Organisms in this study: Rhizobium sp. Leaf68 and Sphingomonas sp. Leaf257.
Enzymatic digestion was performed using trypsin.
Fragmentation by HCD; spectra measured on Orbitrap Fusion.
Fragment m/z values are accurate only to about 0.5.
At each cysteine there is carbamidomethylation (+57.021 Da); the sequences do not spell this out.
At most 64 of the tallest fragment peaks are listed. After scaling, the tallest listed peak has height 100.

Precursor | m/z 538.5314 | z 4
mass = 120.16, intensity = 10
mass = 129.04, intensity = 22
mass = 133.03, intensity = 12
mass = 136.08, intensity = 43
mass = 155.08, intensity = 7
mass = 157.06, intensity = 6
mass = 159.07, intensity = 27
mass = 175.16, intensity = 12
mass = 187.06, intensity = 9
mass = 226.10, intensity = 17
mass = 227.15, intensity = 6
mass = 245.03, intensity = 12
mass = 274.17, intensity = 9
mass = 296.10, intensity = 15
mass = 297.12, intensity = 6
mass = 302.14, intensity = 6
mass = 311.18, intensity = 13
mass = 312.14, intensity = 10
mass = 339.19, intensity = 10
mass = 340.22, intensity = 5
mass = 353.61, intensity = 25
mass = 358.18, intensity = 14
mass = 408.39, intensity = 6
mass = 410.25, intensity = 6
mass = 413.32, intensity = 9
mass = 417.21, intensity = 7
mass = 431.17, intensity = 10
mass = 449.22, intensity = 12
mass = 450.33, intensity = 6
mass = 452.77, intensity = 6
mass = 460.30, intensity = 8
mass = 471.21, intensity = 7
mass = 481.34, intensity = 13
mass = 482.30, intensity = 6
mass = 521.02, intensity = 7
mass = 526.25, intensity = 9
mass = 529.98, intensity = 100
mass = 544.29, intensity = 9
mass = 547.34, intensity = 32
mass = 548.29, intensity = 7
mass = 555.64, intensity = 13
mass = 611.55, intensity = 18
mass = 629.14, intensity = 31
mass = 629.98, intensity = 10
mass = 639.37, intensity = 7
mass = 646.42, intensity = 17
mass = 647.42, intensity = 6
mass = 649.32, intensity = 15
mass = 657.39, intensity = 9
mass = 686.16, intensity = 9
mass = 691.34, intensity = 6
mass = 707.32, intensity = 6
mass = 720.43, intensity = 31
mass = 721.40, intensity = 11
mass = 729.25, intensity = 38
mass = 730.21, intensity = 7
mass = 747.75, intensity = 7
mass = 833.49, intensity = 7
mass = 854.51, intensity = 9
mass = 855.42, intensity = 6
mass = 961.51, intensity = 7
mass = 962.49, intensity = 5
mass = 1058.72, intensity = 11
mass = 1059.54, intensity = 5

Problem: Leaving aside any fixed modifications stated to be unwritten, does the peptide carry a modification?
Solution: Nope.

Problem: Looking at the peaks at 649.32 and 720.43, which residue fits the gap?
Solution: Gap 71.11: alanine (A), residue mass 71.04.

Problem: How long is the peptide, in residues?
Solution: The peptide has 19 residues.

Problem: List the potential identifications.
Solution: SVDEILLCYPGAIASLHHR [99%]

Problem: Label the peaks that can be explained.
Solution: 136.08 [Imm-Y] | 159.07 [a2] | 175.16 [y1] | 187.06 [b2] | 274.17 [a3] | 302.14 [b3] | 353.61 [y10(3+)] | 417.21 [y7(2+)] | 431.17 [b4] | 449.22 [y3] | 452.77 [y8(2+)] | 481.34 [y9(2+)] | 526.25 [b5-H2O] | 529.98 [y10(2+)] | 544.29 [b5] | 547.34 [b9(2+)] | 611.55 [y11(2+)] | 639.37 [b6-H2O] | 649.32 [y5] | 657.39 [b6] | 691.34 [y12(2+)] | 720.43 [y6] | 721.40 [y6+i] | 833.49 [y7] | 961.51 [y9] | 962.49 [y9+i] | 1058.72 [y10] | 1059.54 [y10+i]

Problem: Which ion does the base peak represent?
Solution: m/z 529.98 is due to y10(2+), that is, the last 10 residues (PGAIASLHHR), charge 2+.

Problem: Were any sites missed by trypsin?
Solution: None.

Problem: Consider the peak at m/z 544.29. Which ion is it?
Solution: At m/z 544.29: b5, corresponding to the first 5 residues (SVDEI), charge 1+.